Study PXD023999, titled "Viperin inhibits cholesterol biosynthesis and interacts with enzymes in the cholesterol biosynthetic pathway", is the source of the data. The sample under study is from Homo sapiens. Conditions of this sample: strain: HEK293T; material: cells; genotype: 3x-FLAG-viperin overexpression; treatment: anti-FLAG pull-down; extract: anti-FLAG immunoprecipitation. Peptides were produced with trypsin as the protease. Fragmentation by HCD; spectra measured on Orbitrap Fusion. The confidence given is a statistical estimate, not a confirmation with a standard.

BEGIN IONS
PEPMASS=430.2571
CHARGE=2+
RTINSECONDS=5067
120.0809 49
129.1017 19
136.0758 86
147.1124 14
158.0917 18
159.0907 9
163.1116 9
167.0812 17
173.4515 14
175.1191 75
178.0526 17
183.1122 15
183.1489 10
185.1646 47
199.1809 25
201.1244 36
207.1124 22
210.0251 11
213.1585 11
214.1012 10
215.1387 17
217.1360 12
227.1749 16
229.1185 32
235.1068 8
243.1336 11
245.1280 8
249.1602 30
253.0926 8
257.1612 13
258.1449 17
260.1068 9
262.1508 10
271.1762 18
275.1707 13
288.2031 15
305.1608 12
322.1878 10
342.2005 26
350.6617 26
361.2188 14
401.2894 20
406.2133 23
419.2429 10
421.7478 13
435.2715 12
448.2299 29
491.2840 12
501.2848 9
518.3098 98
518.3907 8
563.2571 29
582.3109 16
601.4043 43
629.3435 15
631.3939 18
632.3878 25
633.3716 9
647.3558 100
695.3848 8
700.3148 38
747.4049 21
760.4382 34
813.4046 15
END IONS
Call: VLEVMLR
Probability: 99%
Modifications: none; Calculated mass: 858.4997 Da; Precursor mass error: -0.1 ppm; Explained intensity: 34%; Cleavages seen: 6 of 6; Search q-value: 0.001; Source protein: TELO2-interacting protein 1 homolog (TTI1, O43156); Taxon: Homo sapiens; Observed mass: 858.500 Da; Stretches of unproven order: none
Interpreted peaks: 158.0917 [y1-NH3], 175.1191 [y1], 185.1646 [a2], 213.1585 [b2], 271.1762 [y2-NH3], 288.2031 [y2], 342.2005 [b3], 419.2429 [y3], 421.7478 [p-NH3²⁺], 501.2848 [y4-NH3], 518.3098 [y4], 629.3435 [y5-H2O], 647.3558 [y5], 760.4382 [y6]